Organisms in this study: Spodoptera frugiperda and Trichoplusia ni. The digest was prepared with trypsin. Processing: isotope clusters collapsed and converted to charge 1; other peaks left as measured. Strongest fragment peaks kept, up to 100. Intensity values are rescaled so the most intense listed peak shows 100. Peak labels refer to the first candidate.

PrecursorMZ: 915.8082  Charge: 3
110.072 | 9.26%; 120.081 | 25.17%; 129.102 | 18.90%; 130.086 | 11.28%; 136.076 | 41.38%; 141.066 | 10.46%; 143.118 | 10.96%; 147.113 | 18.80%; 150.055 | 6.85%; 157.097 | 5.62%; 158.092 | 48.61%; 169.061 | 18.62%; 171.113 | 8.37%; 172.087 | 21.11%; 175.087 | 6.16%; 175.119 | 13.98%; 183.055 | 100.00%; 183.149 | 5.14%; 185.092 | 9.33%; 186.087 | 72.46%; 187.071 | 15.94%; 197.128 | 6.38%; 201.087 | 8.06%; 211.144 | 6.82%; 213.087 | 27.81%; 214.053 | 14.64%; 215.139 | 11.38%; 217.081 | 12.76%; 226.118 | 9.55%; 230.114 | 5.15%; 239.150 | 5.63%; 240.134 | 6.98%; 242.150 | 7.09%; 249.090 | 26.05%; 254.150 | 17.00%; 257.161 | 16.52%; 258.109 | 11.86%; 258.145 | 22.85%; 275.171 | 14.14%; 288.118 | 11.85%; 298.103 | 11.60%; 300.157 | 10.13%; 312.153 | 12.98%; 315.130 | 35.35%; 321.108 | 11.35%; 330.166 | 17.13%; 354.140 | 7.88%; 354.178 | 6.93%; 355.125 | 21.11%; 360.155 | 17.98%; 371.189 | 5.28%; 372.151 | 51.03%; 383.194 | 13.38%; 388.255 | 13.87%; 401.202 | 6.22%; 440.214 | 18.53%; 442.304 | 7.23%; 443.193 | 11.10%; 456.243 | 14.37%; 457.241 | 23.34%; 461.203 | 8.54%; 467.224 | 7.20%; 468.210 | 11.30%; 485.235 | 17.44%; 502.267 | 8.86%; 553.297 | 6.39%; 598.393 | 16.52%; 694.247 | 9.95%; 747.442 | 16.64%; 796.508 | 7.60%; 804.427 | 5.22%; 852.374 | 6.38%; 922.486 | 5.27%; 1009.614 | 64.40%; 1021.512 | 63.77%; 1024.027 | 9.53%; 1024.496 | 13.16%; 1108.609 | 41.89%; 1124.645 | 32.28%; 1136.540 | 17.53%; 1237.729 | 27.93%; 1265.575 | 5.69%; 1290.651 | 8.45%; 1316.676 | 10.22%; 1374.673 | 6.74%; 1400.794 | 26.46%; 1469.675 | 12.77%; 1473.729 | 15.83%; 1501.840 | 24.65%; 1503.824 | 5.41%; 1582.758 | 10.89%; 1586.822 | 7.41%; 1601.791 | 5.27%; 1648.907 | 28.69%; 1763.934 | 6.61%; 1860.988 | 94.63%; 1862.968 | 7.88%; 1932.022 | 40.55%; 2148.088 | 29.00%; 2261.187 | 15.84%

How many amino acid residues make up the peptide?
The peptide has 25 residues.

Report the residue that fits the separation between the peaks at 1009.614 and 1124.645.
Gap 115.031: aspartate (D), residue mass 115.027.

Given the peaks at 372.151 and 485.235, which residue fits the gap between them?
That is a gap of 113.084, so it matches leucine or isoleucine (L/I) (residue mass 113.084).

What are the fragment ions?
147.113 y1, 275.171 y2, 388.255 y3, 598.393 y5, 1009.614 y9, 1124.645 y10, 1237.729 y11, 1400.794 y12, 1501.840 y13, 1648.907 y14, 1763.934 y15, 1860.988 y16, 1932.022 y17, 1024.027 y18++, 2148.088 y19, 2261.187 y20, 186.087 b2, 315.130 b3, 372.151 b4, 485.235 b5, 129.102 y1-H2O, 130.086 y1-NH3, 257.161 y2-H2O, 258.145 y2-NH3, 922.486 y16-NH3++, 169.061 b2-NH3, 298.103 b3-NH3, 354.140 b4-H2O, 355.125 b4-NH3, 467.224 b5-H2O, 468.210 b5-NH3, 158.092 a2, 457.241 a5, 143.118 int. GI-CO, 171.113 int. GI, 183.149 int. PL-CO, 185.092 int. PD-CO, 187.071 int. EG, 197.128 int. LT-H2O, 201.087 int. AE, 211.144 int. PL, 213.087 int. PD, 215.139 int. LT, 217.081 int. TD, 242.150 int. LQ, 258.109 int. AEG, 288.118 int. TDA, 300.157 int. EGI, 312.153 int. LTD-H2O, 330.166 int. LTD, 360.155 int. PDF, 401.202 int. LTDA, 461.203 int. PDFT, 120.081 immonium F, 136.076 immonium Y

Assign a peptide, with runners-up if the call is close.
NAEGILTDAPDFTYLDGRPTPLLQK
Assignment confidence: 99%